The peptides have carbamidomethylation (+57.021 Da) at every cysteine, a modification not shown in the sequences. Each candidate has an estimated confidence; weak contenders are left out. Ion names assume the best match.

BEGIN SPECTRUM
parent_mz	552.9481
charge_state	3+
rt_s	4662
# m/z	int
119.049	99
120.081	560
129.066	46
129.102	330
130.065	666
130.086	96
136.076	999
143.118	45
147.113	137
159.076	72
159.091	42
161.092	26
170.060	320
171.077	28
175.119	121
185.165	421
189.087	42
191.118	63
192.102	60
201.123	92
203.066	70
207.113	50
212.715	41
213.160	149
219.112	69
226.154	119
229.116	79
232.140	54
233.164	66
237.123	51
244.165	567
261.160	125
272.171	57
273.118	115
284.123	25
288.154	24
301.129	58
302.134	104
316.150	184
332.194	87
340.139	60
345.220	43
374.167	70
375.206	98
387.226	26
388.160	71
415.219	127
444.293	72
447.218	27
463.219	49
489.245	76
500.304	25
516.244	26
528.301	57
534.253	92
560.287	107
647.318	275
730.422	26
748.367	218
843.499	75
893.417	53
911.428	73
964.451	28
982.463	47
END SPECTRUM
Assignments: 147.113 = y1 | 244.165 = y2 | 375.206 = y3 | 489.245 = y4 | 560.287 = y5 | 647.318 = y6 | 748.367 = y7 | 911.428 = y8 | 982.463 = y9 | 213.160 = b2 | 415.219 = b4 | 528.301 = b5 | 129.102 = y1-H2O | 130.086 = y1-NH3 | 226.154 = y2-H2O | 893.417 = y8-H2O | 447.218 = y8-H2O 2+ | 964.451 = y9-H2O | 185.165 = a2 | 387.226 = a4 | 500.304 = a5 | 159.076 = int(SA) | 161.092 = int(TS-CO) | 171.077 = int(TS-H2O) | 189.087 = int(TS) | 191.118 = int(FA-CO) | 201.123 = int(DI-CO) | 203.066 = int(SD) | 219.112 = int(FA) | 229.116 = int(DI) | 233.164 = int(IF-CO) | 261.160 = int(IF) | 273.118 = int(SAN) | 284.123 = int(VSD-H2O) | 302.134 = int(VSD) | 316.150 = int(SDI) | 332.194 = int(IFA) | 374.167 = int(TSAN) | 463.219 = int(SDIF) | 120.081 = imm. F | 136.076 = imm. Y
Peptide: IVSDIFAYTSANMPK (firm, 99%)
PTMs: none
Elemental formula: C75H117N17O23S
Precursor mass error: -0.3 ppm
Intensity explained: 73%
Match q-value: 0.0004

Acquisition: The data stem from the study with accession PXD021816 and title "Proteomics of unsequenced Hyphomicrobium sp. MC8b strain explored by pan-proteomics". Derived from Hyphomicrobium sp. MC8b. The sample: strain: MC8b; material: cells; medium: mineral minimal medium; time: exponential phase; genome: PRJEB40967. Digestion protease: trypsin. Analysis was carried out on Q Exactive HF.